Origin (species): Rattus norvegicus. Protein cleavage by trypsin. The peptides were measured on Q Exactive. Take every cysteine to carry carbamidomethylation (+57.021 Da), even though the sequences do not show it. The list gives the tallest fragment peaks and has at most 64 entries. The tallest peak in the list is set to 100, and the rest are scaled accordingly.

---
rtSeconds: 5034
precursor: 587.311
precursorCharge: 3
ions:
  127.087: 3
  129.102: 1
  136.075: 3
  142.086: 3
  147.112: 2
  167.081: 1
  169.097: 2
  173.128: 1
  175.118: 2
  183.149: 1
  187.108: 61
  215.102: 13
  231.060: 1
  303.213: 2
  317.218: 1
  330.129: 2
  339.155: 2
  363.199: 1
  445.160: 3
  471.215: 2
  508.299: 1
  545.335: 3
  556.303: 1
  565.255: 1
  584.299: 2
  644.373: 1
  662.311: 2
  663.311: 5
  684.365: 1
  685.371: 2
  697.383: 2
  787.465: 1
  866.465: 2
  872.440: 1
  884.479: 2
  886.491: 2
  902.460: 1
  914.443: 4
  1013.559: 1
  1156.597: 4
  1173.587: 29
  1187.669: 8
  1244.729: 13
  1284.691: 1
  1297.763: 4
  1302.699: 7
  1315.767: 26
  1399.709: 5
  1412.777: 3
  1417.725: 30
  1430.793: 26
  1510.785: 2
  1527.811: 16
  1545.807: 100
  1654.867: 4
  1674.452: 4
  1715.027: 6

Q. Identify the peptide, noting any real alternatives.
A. DVDDATLSRLELERK
Est. probability: 99%

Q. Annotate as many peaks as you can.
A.
| m/z | ion |
|---|---|
| 147.11 | y1 |
| 303.21 | y2 |
| 545.34 | y4 |
| 787.47 | y6 |
| 1244.73 | y10 |
| 1315.77 | y11 |
| 1430.79 | y12 |
| 1545.81 | y13 |
| 215.10 | b2 |
| 330.13 | b3 |
| 445.16 | b4 |
| 129.10 | y1-H2O |
| 1297.76 | y11-H2O |
| 1412.78 | y12-H2O |
| 1527.81 | y13-H2O |
| 187.11 | a2 |
| 231.06 | internal DD |
Apparently also in the isolation window: IGRIEDVTPIPSDSTR (3+), giving y1 175.12, y3 363.20, y5 565.26, y6 662.31, b6 684.37, y8 872.44, b8 884.48